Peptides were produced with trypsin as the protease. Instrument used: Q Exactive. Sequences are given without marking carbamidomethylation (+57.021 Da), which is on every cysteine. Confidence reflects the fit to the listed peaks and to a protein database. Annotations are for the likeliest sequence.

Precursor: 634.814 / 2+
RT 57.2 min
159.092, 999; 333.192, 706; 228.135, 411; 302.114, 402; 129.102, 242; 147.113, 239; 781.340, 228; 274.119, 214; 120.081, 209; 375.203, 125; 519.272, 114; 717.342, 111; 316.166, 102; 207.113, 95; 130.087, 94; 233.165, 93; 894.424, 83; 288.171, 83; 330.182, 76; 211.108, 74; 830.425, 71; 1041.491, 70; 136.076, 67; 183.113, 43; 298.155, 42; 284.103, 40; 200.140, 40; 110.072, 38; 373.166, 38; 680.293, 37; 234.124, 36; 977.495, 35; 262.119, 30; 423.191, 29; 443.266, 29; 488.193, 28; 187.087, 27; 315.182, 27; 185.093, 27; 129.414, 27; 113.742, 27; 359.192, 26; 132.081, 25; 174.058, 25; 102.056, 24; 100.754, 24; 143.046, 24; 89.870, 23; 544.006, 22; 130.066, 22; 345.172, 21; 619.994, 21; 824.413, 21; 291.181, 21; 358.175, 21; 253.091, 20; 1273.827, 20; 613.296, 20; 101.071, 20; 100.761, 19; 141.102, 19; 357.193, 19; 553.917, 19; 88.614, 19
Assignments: 228.135 is b(2), 129.102 is y(1)-H2O, 147.113 is y(1), 781.340 is y(6), 120.081 is immonium F, 375.203 is b(3), 717.342 is y(6)-CH4SO, 130.087 is y(1)-NH3, 894.424 is y(7), 211.108 is b(2)-NH3, 830.425 is y(7)-CH4SO, 1041.491 is y(8), 200.140 is a(2), 680.293 is y(5), 977.495 is y(8)-CH4SO, 423.191 is y(3), 359.192 is y(3)-CH4SO, 102.056 is immonium E, 358.175 is b(3)-NH3, 101.071 is immonium Q, 357.193 is b(3)-H2O
Candidate: INFLTQEM[+15.9949]EK (99%)
Elemental formula: C55H89N13O19S
Matched intensity: 37%
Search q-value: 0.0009
Order not fixed by the main ion series: I1-N2, Q6-E7, M8-E9